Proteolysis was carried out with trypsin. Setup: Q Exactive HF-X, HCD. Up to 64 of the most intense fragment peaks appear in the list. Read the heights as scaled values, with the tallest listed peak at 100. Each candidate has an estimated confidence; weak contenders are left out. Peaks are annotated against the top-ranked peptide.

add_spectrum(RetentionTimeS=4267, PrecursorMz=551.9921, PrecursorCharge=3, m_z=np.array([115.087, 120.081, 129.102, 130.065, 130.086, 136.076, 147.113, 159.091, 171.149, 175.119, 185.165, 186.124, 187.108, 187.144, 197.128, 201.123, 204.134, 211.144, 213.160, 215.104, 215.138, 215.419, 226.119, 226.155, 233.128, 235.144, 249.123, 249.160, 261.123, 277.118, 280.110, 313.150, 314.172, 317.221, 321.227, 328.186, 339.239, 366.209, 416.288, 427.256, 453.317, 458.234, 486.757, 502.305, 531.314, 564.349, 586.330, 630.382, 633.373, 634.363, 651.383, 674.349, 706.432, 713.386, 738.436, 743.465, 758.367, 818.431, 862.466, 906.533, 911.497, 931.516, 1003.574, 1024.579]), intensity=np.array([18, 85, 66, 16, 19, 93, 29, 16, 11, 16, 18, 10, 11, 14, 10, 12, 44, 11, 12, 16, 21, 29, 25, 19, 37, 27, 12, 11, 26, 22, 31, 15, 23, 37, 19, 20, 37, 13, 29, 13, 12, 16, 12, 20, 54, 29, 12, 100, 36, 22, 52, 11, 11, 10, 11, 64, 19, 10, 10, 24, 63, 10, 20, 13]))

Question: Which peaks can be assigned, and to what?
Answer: 147.113: y1 +K, 204.134: y2 +G, 317.221: y3 +L, 416.288: y4 +V, 531.314: y5 +D, 630.382: y6 +V, 743.465: y7 +I, 906.533: y8 +Y, 1003.574: y9 +P, 226.155: b2 +KP, 339.239: b3 +L, 564.349: b5 +PQ, 651.383: b6 +S, 911.497: b8 +PY, 1024.579: b9 +I, 129.102: y1-H2O, 130.086: y1-NH3, 186.124: y2-H2O, 187.108: y2-NH3, 321.227: b3-H2O, 633.373: b6-H2O, 366.209: b7-NH3++, 185.165: int IV-CO, 211.144: int PL, 213.160: int IV, 215.104: int VD, 226.119: int PQ, 233.128: int PY-CO, 261.123: int PY, 313.150: int PQS, 314.172: int VDV, 328.186: int IVD, 427.256: int IVDV, 136.076: imm(Y)

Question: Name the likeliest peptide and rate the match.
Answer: KPLPQSPYIVDVLGK
Probability: 0.99